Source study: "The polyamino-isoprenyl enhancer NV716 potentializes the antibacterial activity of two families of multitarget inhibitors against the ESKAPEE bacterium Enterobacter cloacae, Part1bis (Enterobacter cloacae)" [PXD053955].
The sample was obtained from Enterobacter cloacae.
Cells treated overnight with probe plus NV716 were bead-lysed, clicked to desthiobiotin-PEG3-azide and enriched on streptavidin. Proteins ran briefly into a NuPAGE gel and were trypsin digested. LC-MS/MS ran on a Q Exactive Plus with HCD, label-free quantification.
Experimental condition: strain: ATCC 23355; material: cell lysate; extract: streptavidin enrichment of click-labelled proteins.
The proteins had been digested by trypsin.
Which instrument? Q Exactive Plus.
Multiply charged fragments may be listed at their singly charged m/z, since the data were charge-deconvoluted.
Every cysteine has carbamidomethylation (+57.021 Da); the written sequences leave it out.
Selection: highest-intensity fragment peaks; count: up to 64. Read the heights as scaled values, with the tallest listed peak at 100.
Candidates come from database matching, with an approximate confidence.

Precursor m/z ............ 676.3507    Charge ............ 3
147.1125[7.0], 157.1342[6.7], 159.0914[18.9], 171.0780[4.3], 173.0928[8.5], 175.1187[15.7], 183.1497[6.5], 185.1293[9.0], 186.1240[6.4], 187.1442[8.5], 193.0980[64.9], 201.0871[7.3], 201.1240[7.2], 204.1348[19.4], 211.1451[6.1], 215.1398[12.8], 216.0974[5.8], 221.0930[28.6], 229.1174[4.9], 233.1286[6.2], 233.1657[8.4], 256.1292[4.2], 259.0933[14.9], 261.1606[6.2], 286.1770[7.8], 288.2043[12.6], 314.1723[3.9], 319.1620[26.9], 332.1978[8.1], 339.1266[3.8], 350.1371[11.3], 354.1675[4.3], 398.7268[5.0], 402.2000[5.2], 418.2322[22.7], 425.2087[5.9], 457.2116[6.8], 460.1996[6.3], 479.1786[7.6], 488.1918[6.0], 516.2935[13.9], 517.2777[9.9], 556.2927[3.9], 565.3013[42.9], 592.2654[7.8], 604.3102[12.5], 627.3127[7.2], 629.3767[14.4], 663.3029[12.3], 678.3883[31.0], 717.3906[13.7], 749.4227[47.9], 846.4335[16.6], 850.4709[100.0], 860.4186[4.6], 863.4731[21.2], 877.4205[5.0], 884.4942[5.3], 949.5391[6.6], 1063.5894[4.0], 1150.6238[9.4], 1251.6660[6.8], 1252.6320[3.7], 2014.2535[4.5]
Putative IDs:
#1 GYEELALTSNVTALFVDGK [99%]
Calculated mass: 2026.0259 Da
Matched intensity: 68%
Bonds covered: 17 of 18
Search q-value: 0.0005
Protein's organism: Enterobacter cloacae
Neutral mass: 2026.030 Da
Residues the ladder does not order: G1-Y2
Fragment assignments:
147.1125: y(1)
157.1342: internal LA-CO
173.0928: internal TA
185.1293: internal LA
186.1240: y(2)-H2O
187.1442: internal LT-CO
193.0980: a(2)
201.1240: internal VT
204.1348: y(2)
215.1398: internal LT
221.0930: b(2)
233.1657: internal LF-CO
259.0933: internal EE
261.1606: internal LF
286.1770: internal ALT
314.1723: internal ELA
319.1620: y(3)
332.1978: internal ALF
350.1371: b(3)
402.2000: internal TSNV
418.2322: y(4)
479.1786: b(4)
565.3013: y(5)
592.2654: b(5)
663.3029: b(6)
678.3883: y(6)
749.4227: y(7)
850.4709: y(8)
949.5391: y(9)
1063.5894: y(10)
1150.6238: y(11)
1251.6660: y(12)